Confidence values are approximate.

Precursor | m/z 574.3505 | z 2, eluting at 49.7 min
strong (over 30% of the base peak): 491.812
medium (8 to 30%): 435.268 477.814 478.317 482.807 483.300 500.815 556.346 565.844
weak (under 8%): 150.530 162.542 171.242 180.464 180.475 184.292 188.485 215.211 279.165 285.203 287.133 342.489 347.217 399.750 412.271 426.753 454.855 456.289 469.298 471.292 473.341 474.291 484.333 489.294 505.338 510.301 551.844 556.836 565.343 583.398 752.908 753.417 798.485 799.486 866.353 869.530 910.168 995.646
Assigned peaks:
  279.17 y2 +LF
  510.30 y9^2
  285.20 b2 +KR
  484.33 b4 +AK
  583.40 b5 +V
  798.49 b7 +SQ
  399.75 b7^2
  869.53 b8 +A
  435.27 b8^2
  491.81 b9^2 +L
  426.75 b8-NH3^2
  482.81 b9-H2O^2
  483.30 b9-NH3^2
  565.34 precursor-H2O^2
  565.84 precursor-NH3^2
  287.13 internal SQA
  799.49 b7 M+1
Assignment: KRAKVSQALF, almost certain
Mods: none | Cleavages seen: 7 of 9 | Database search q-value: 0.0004 | Precursor neutral mass: 1146.686 Da | Order not shown by the fragments: A3-K4, S6-Q7

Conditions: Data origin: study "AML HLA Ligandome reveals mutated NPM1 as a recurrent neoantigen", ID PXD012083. Source species: Homo sapiens. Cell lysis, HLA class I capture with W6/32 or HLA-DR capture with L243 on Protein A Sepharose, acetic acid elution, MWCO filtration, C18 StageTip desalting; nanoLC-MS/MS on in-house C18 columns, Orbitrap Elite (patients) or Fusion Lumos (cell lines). Experimental condition: material: peripheral blood mononuclear cells; clinical group: acute myeloid leukemia; extract: HLA-bound peptides (immunoprecipitation). Take into account that no protease digestion was applied to these peptides. Precursor fragmentation: CID.